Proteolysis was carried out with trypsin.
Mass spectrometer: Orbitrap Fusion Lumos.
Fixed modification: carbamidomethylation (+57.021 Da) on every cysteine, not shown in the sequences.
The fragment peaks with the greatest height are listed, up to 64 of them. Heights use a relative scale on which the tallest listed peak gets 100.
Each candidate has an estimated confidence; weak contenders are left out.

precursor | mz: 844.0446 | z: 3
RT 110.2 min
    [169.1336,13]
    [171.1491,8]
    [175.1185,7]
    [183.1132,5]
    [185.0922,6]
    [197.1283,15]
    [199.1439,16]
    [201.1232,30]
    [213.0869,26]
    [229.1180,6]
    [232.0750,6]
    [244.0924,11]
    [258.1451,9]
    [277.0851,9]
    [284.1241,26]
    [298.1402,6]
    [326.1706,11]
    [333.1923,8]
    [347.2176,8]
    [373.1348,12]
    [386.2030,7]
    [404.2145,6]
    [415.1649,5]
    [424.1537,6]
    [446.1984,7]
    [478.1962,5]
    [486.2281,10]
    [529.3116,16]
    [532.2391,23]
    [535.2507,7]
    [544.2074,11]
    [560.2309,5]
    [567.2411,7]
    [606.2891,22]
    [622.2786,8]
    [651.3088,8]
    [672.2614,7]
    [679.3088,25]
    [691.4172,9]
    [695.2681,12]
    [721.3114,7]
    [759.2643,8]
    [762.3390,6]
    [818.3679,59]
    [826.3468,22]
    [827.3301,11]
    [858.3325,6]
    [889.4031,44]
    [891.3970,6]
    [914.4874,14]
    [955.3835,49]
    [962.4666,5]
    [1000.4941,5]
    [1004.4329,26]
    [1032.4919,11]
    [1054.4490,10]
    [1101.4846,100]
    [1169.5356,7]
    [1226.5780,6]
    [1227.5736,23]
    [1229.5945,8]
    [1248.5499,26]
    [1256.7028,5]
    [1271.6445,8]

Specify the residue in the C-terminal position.
K, that is, lysine.

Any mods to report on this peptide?
Yes (oxidation on M9).

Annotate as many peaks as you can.
404.21 -> y3, 535.25 -> y4, 606.29 -> y5, 721.31 -> y6, 818.37 -> y7, 889.40 -> y8, 1004.43 -> y9, 1101.48 -> y10, 1248.55 -> y11, 229.12 -> b2, 326.17 -> b3, 1054.45 -> b9, 258.15 -> y2-NH3, 386.20 -> y3-H2O, 201.12 -> a2, 169.13 -> int. PV-CO, 185.09 -> int. PD-CO, 197.13 -> int. PV, 213.09 -> int. PD, 277.09 -> int. M(+15.99)E, 284.12 -> int. PDA, 415.16 -> int. PDAM, 424.15 -> int. FM(+15.99)E, 532.24 -> int. PVYGD, 544.21 -> int. PDAME, 567.24 -> int. PDAPDA, 672.26 -> int. PDAMEQ, 679.31 -> int. PVYGDF

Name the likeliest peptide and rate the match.
1. DLPVYGDFM(+15.99)EVFPDAPDAMEQK (prob. 0.99)